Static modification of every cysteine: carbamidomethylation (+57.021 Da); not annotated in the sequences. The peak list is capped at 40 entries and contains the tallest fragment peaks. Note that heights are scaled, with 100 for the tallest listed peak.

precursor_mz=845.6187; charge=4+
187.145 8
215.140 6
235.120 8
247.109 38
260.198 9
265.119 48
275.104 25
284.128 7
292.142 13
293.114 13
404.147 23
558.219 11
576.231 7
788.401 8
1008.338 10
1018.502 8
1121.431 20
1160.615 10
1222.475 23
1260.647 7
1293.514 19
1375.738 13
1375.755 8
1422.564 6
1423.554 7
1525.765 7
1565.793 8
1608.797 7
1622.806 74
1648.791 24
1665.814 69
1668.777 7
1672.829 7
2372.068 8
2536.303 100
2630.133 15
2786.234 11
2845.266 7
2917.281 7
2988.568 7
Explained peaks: {"y2": 260.198, "y10": 1260.647, "y13": 1565.793, "y22": 2786.234, "b2": 293.114, "b2-H2O": 275.104, "b3-H2O": 404.147, "b5-H2O": 576.231, "a2": 265.119}
Leading candidate: EYEATLEECCAK(+100.02)DDPHACYSTVFDKLK
P(correct): 0.30

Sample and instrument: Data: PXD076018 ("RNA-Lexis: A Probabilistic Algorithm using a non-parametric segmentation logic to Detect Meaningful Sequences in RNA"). The sample was taken from Homo sapiens. The peptides result from digestion with trypsin. The measurements were made on Orbitrap Exploris 480. Where isotope peaks gave a fragment's charge, it was converted to its singly charged m/z.